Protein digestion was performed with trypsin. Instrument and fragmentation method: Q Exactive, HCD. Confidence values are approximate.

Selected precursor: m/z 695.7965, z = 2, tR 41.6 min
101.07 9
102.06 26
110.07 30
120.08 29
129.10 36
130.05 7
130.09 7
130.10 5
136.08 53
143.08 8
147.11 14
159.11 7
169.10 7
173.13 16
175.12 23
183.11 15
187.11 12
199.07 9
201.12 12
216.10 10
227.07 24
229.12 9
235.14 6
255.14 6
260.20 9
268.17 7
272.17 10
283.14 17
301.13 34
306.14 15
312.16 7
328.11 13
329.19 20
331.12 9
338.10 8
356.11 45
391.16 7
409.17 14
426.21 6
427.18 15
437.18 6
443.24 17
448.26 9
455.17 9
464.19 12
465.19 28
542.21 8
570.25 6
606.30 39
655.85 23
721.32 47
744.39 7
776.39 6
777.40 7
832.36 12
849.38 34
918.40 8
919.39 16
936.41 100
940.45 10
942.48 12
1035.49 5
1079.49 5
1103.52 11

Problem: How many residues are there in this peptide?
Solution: It has 12 residues.

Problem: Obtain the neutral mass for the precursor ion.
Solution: 1389.578 Da, from (m/z − 1.00728) × 2.

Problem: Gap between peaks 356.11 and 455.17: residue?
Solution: The distance between the peaks is 99.06, which fits the residue mass of valine (V), 99.07.

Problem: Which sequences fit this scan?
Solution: (pyro)-QDEVSQDYNGPR (confident)

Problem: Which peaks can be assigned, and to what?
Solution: {"Imm-Q": 101.07, "Imm-E": 102.06, "Imm-Y": 136.08, "int VS-CO": 159.11, "int VS-H2O": 169.10, "y1": 175.12, "int VS": 187.11, "a2": 199.07, "int EV-CO": 201.12, "int SQ": 216.10, "b2": 227.07, "int EV": 229.12, "y2-NH3": 255.14, "y2": 272.17, "y3-NH3": 312.16, "a3": 328.11, "y3": 329.19, "int SQD": 331.12, "b3-H2O": 338.10, "b3": 356.11, "y4-NH3": 426.21, "a4": 427.18, "y4": 443.24, "b4": 455.17, "b5": 542.21, "y5": 606.30, "y6": 721.32, "y7-NH3": 832.36, "y7": 849.38, "y8-H2O": 918.40, "y8-NH3": 919.39, "y8": 936.41, "y9": 1035.49}